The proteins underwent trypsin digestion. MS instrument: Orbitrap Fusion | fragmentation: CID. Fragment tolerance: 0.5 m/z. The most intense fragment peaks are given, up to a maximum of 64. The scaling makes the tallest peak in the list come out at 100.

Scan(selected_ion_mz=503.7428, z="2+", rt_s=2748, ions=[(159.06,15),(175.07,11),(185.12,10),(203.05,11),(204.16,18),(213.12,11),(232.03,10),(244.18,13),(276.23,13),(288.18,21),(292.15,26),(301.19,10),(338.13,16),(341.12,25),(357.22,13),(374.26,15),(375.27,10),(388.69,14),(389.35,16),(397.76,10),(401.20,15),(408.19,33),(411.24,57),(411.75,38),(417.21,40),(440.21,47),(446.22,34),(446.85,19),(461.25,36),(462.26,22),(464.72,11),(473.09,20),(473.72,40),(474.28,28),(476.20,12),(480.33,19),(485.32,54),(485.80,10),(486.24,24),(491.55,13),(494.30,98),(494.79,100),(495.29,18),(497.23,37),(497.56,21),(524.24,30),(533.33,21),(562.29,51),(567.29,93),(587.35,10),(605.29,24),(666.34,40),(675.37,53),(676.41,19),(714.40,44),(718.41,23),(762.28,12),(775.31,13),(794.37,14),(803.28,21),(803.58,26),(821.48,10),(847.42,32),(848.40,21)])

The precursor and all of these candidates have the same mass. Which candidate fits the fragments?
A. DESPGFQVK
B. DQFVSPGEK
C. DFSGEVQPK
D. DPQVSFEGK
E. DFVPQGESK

D, peptide DPQVSFEGK.

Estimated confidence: 98%
Identified fragments: 185.12 = a2 | 204.16 = y2 | 213.12 = b2 | 341.12 = b3 | 397.76 = y7(2+) | 440.21 = b4 | 446.22 = y8(2+) | 480.33 = y4 | 494.79 = p-H2O(2+) | 567.29 = y5 | 666.34 = y6 | 794.37 = y7 | 803.28 = b7